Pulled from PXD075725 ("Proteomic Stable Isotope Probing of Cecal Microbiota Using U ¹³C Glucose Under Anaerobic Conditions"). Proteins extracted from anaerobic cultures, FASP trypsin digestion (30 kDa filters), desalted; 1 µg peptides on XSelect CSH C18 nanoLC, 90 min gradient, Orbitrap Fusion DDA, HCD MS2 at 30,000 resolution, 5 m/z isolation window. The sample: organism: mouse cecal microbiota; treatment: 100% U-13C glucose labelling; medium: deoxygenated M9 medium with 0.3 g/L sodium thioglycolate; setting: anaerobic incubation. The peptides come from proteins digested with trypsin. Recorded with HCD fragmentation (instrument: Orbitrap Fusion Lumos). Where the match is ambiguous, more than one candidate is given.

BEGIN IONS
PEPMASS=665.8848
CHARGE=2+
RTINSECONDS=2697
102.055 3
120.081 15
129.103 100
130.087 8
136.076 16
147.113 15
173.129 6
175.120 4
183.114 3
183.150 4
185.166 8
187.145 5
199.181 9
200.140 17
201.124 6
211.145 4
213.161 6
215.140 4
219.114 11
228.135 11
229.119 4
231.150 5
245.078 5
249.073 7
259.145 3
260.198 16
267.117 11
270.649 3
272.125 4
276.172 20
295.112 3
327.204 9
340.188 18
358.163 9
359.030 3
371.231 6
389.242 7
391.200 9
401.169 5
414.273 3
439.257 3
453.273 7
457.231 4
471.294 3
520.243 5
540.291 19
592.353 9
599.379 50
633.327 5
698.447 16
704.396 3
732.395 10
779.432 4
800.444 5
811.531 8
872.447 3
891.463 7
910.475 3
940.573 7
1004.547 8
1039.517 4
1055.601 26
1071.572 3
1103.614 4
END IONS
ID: no peptide assigned